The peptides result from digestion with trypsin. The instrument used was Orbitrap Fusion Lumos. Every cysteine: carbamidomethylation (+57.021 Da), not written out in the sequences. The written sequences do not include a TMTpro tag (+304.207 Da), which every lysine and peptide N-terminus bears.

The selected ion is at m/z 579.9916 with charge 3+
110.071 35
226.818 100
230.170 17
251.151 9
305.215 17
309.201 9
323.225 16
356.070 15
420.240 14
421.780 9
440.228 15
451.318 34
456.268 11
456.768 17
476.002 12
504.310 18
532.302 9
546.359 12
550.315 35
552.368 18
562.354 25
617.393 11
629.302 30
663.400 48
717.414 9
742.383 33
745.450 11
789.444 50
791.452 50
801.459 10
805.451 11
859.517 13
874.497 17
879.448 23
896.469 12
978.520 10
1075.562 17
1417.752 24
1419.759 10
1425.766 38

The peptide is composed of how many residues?
Number of residues: 12.

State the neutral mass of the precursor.
Using (m/z − 1.00728) × 3, the mass is 1736.953 Da.

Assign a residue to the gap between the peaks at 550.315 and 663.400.
gap=113.085; residue=leucine or isoleucine (L/I); residue mass=113.084

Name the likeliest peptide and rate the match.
{"SGTIPVHLYYQR": 0.99}

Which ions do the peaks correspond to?
imm(H)	110.071
tag ion	305.215
y6^2	440.228
b3-H2O	532.302
b3	550.315
y4	629.302
b4	663.400
y5	742.383
b6	859.517
y6	879.448
y7	978.520
y8	1075.562
b10-H2O	1417.752

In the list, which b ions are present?
b3, b4 and b6.

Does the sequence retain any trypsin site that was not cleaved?
It has none.

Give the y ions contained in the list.
y4, y5, y6, y7 and y8.